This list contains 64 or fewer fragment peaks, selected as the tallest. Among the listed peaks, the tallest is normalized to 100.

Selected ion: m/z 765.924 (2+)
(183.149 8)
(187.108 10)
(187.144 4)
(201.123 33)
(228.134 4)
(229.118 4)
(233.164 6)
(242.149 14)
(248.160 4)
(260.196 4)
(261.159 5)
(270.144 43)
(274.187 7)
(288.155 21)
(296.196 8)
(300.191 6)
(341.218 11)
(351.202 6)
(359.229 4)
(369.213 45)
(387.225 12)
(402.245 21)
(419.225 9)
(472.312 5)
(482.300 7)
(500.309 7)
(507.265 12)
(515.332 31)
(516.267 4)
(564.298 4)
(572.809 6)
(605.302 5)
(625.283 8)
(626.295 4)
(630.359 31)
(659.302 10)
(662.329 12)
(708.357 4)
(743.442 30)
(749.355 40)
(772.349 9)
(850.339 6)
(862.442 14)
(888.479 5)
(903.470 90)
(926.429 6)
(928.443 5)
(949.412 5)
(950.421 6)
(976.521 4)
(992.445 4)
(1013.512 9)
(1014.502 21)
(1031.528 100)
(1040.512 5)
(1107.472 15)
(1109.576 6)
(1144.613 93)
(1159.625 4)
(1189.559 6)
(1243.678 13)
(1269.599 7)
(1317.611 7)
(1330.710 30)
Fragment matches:
  274.19 y2 +VR
  402.25 y3 +Q
  515.33 y4 +I
  630.36 y5 +D
  743.44 y6 +L
  903.47 y7 +C[+57.0215]
  1031.53 y8 +Q
  516.27 y8++
  1144.61 y9 +L
  572.81 y9++
  1243.68 y10 +V
  1330.71 y11 +S
  201.12 b2 +SI
  288.16 b3 +S
  387.23 b4 +V
  500.31 b5 +L
  1013.51 y8-H2O
  1014.50 y8-NH3
  507.27 y8-H2O++
  564.30 y9-NH3++
  270.14 b3-H2O
  369.21 b4-H2O
  482.30 b5-H2O
  359.23 a4
  472.31 a5
  187.11 internal SV
  228.13 internal QV
  229.12 internal LD
  242.15 internal LQ
  300.19 internal ISV
  341.22 internal VLQ
Assignment: SISVLQC[+57.0215]LDIQVR
Match confidence: very high, 99%
Modified residues: carbamidomethylation on C7
Molecular formula: C65H115N19O21S
Explained intensity: 75%
Protein match: Eukaryotic initiation factor 4A-III (EIF4A3, P38919)
Position in protein: 93-105
Precursor neutral mass: 1529.833 Da
Residues the ladder does not order: S1-I2, V12-R13

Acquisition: Organism of origin: Homo sapiens. Recorded for this sample: run type: fraction series; material: cell lysate tryptic digest; method: 2D SCX-RP UHPLC-MS/MS, long gradients; fraction: SCX 20 mM salt step. The experiment used HCD for fragmentation.